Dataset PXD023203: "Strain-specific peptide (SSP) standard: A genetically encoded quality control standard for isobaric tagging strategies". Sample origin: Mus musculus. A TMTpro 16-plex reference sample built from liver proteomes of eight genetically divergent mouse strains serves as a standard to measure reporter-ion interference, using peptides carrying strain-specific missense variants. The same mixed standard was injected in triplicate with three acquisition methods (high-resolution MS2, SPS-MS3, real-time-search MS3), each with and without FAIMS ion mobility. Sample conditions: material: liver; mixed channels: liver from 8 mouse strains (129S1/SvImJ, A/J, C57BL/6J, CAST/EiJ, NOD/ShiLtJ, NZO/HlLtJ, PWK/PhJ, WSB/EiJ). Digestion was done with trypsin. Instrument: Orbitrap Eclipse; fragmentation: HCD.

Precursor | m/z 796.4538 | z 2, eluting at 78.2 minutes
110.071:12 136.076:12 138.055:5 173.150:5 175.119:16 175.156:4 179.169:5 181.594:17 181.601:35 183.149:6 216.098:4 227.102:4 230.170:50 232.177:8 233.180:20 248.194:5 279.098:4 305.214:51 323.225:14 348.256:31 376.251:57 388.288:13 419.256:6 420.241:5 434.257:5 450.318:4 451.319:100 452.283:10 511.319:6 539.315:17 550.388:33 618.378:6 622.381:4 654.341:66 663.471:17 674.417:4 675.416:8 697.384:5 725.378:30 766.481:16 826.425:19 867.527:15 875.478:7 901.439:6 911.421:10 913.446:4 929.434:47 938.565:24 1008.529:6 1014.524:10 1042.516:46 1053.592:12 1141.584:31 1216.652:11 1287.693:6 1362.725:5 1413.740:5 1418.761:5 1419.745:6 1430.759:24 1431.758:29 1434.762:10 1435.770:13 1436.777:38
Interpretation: [TMTpro]-AYDATCLVK[TMTpro]
Match probability: 0.99
Could also be: none in contention
Elemental formula: C59[13C]14H120N12[15N]4O20S
Precursor error: -0.4 ppm
Source protein: S-formylglutathione hydrolase (Esd, Q9R0P3)
Residues: 201-209
Organism: Mus musculus
Measured neutral mass: 1590.893 Da
Order not shown by the fragments: none
Fragment assignments:
136.08  Y immonium
279.10  internal YD
305.21  intact tag
348.26  a1
376.25  b1
451.32  y1
511.32  a2
539.32  b2
550.39  y2
654.34  b3
663.47  y3
697.38  a4
725.38  b4
766.48  y4
826.43  b5
867.53  y5
901.44  a6
911.42  b6-H2O
929.43  b6
938.57  y6
1014.52  a7
1042.52  b7
1053.59  y7
1141.58  b8
1216.65  y8